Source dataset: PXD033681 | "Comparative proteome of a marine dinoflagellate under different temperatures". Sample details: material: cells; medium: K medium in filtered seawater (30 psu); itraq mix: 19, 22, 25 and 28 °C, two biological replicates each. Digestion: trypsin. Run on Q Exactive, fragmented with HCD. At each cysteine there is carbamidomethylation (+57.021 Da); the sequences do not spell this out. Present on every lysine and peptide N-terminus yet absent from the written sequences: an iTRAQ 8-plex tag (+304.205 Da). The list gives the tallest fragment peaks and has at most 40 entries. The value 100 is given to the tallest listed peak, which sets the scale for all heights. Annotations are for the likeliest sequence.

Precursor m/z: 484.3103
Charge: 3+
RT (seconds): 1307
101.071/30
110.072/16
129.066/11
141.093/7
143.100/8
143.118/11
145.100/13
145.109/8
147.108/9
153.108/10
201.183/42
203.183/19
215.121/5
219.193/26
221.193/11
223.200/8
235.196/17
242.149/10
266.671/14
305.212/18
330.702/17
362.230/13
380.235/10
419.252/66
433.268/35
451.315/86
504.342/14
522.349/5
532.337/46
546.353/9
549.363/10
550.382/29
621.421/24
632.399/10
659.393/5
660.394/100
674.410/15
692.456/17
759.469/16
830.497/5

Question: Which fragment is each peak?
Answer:
451.315: y1
550.382: y2
621.421: y3
692.456: y4
362.230: b1
419.252: b2
532.337: b3
660.394: b4
830.497: b6
504.342: a3
632.399: a4
242.149: LQ internal
101.071: imm Q
305.212: cleaved tag

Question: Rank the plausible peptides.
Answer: GGLQVAAVK - 99%

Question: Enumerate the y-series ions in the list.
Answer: y1, y2, y3 and y4.

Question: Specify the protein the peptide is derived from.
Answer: Uncharacterized protein (PCOR1329_LOCUS73944, A0ABN9XB22, Prorocentrum cordatum), residues 297 to 305; number of other genes with the same peptide: 1.